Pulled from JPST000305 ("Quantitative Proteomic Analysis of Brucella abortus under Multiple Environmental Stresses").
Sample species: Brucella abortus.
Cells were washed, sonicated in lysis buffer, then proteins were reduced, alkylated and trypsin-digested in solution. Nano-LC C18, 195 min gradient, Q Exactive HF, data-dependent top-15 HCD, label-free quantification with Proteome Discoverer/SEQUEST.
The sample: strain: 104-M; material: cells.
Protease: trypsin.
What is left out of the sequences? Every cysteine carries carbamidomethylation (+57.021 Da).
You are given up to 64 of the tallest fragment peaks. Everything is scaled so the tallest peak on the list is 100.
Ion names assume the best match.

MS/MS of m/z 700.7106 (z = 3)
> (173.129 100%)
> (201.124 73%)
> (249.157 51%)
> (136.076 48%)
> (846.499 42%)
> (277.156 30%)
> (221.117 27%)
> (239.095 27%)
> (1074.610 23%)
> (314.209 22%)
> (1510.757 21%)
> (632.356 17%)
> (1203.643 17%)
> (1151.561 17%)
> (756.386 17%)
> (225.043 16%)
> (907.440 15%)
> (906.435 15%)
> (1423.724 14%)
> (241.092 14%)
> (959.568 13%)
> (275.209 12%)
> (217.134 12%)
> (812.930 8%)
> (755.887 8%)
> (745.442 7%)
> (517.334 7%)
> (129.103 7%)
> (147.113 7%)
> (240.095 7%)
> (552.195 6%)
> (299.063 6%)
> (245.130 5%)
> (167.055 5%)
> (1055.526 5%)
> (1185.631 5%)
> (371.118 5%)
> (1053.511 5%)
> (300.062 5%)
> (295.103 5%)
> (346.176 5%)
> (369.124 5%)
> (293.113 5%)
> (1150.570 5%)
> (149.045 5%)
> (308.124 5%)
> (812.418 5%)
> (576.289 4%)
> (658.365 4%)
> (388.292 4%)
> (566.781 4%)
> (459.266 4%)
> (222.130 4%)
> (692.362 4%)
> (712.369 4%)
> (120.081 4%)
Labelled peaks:
m/z 129.103: y1-H2O
m/z 136.076: Imm-Y
m/z 147.113: y1
m/z 173.129: a2
m/z 201.124: b2
m/z 275.209: y2
m/z 277.156: int(LY)
m/z 293.113: int(YE)
m/z 308.124: int(SGY)
m/z 314.209: b3
m/z 388.292: y3
m/z 459.266: b4-H2O
m/z 517.334: y4
m/z 632.356: y5
m/z 712.369: y12++
m/z 745.442: y6
m/z 755.887: y13++
m/z 812.418: y14++
m/z 846.499: y7
m/z 959.568: y8
m/z 1074.610: y9
m/z 1185.631: y10-H2O
m/z 1203.643: y10
m/z 1423.724: y12
m/z 1510.757: y13
Leading candidate: SLLYLSGYEDITIDEIKK
Conf.: secure, 99%
Modified residues: none | Molecular formula: C96H154N20O32 | Calculated mass: 2099.1038 Da | Intensity explained: 61% | Bond coverage: 15 of 17 | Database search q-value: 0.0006 | From protein: Transketolase (tkt, Q57BF3) | Location: 76-93 | Measured neutral mass: 2099.110 Da | Order taken from the database: S1-L2, G7-Y8